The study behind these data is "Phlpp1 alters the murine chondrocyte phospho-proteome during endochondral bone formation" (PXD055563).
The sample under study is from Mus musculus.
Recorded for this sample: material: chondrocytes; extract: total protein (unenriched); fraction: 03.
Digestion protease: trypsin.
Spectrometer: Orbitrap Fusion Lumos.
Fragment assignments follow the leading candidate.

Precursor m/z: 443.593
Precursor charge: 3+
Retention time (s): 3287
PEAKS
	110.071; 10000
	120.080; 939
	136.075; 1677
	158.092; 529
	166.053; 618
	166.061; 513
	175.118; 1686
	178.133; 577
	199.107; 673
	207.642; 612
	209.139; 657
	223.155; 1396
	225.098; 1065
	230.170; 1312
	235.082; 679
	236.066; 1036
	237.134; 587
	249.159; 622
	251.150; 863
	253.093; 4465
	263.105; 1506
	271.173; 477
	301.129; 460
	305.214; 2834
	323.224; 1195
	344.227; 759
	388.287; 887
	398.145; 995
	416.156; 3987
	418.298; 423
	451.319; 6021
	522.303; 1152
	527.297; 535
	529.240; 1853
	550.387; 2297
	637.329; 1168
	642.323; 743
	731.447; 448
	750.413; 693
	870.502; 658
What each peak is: 451.319 y_1+ | 550.387 y_2+ | 344.227 y_3++ | 253.093 b_2+ | 416.156 b_3+ | 529.240 b_4+ | 642.323 b_5+ | 235.082 b_2-H2O+ | 398.145 b_3-H2O+ | 225.098 a_2+ | 209.139 HV-CO internal | 223.155 LH-CO internal | 237.134 HV internal | 251.150 LH internal | 301.129 HY internal | 527.297 HYLL internal | 110.071 Imm-H | 136.075 Imm-Y | 305.214 whole tag
Shortlist:
1. DHYLLHVK(+304.21) (confidence 0.99)
Mods: a TMTpro tag on K8
Chemical formula: C56[13C]7H98N14[15N]2O15
Theoretical neutral mass: 1327.7573 Da
Intensity explained: 70%
Precursor neutral mass: 1327.757 Da
Residues whose order the peaks leave open: D1-H2